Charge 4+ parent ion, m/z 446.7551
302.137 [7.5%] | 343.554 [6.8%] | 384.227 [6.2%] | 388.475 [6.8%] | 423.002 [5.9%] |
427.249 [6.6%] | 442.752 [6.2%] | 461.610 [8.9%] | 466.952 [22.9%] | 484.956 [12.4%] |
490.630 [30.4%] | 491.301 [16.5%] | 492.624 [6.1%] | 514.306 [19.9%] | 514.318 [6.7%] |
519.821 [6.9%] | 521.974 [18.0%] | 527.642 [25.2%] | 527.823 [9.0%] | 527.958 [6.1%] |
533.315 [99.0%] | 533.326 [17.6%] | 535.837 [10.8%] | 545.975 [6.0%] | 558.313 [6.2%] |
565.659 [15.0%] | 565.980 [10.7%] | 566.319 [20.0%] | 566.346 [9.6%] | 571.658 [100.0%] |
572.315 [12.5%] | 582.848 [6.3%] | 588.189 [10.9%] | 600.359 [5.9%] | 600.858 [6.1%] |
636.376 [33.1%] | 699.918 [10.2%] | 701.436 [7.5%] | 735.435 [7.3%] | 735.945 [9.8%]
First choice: ADGAAKAEPKRRSARLS (fairly high, 90%)
Precursor mass error: +5.6 ppm
Protein match: Non-histone chromosomal protein HMG-14 (Hmgn1, P18608)
Residues: 8-24
Order not fixed by the main ion series: D2-G3, K6-A7, P9-R12, S13-S17
Peaks accounted for:
571.658,y16+++
533.315,y5+
490.630,y13+++
466.952,y12+++
514.306,y14+++
535.837,y9++
699.918,y12++
735.435,y13++
600.858,y10++ isotope
600.359,y10++

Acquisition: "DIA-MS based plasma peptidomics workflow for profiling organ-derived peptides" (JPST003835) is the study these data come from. Organism: Mus musculus. Sample conditions: material: liver; extract: endogenous peptide extract. Digestion: none; peptides measured without protease treatment. Spectrometer: timsTOF HT.